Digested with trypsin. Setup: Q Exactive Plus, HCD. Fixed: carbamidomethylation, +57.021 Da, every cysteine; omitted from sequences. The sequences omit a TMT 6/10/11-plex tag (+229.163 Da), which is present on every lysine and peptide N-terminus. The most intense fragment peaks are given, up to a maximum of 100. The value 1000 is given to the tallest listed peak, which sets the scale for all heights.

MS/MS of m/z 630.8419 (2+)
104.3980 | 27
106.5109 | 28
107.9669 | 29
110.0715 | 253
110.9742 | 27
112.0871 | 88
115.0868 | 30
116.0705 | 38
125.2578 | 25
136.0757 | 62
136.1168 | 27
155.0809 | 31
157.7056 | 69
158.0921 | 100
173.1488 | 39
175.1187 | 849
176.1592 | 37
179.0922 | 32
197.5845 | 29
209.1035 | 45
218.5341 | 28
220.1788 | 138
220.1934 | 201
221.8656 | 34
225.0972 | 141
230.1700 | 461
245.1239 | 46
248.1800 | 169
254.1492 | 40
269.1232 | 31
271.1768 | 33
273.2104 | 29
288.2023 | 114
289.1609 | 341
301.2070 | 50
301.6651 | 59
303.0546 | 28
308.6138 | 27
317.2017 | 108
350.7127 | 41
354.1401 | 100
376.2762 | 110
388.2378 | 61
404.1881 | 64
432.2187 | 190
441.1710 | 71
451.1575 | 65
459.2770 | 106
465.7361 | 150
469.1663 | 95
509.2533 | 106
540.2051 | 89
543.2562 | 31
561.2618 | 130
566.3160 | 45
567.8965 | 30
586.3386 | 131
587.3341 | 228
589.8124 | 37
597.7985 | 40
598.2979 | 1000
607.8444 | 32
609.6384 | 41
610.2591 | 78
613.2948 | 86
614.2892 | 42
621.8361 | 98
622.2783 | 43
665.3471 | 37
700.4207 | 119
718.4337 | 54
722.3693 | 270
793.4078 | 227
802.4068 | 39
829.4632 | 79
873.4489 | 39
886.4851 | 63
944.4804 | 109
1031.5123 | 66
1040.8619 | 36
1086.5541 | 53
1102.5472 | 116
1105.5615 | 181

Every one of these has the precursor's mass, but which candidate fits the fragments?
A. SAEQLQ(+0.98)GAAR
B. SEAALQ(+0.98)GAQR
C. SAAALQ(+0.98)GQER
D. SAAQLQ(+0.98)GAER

D, that is, SAAQLQ(+0.98)GAER.

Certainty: 99%
Interpreted peaks:
y1	175.1187
y4	432.2187
y5	561.2618
y7	802.4068
y8	873.4489
y9	944.4804
b1	317.2017
b2	388.2378
b3	459.2770
b4	587.3341
b5	700.4207
b6	829.4632
b7	886.4851
b9	1086.5541
y1-NH3	158.0921
y5-H2O	543.2562
p-H2O++	621.8361
imm(R-NH3)	112.0871
intact tag	230.1700